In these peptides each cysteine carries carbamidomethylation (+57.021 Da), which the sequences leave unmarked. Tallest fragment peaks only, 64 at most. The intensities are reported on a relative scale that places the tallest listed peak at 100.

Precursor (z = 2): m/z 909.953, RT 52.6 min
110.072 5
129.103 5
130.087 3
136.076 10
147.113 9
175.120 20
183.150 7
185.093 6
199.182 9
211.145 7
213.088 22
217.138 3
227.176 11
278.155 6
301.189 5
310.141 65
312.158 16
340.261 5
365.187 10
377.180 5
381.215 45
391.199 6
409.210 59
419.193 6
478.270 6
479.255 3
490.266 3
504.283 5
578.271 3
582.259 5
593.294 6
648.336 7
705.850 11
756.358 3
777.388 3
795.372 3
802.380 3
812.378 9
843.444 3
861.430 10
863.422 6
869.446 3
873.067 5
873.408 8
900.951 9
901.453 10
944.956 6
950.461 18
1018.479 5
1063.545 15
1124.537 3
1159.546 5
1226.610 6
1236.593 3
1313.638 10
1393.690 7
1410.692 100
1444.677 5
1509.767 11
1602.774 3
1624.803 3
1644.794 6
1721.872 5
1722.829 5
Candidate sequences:
1. PPDVPSYLSSQGTLSDR (0.99)
Formula: C78H123N21O29; Intensity explained: 72%; Protein match: Leucine-rich repeats and immunoglobulin-like domains protein 1 (LRIG1, Q96JA1); Protein positions: 836-852; Protein's organism: Homo sapiens; Precursor neutral mass: 1817.891 Da; Residues whose order the peaks leave open: S10-Q11, G12-T13, S15-D16
Ion assignments: {"136.076": "imm Y", "175.120": "y1", "185.093": "internal-PS", "213.088": "internal-PD", "310.141": "b3", "312.158": "internal-PDV", "377.180": "y3", "381.215": "a4", "391.199": "b4-18", "409.210": "b4", "490.266": "y4", "593.294": "b6", "648.336": "y6", "705.850": "y13(2+)", "756.358": "b7", "861.430": "y16(2+)", "863.422": "y8", "869.446": "b8", "900.951": "p-18(2+)", "901.453": "p-18(2+)+i", "950.461": "y9", "1063.545": "y10", "1226.610": "y11", "1313.638": "y12", "1410.692": "y13", "1509.767": "y14", "1624.803": "y15", "1644.794": "b16"}

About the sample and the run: Biological source: Homo sapiens. The method of fragmentation was HCD.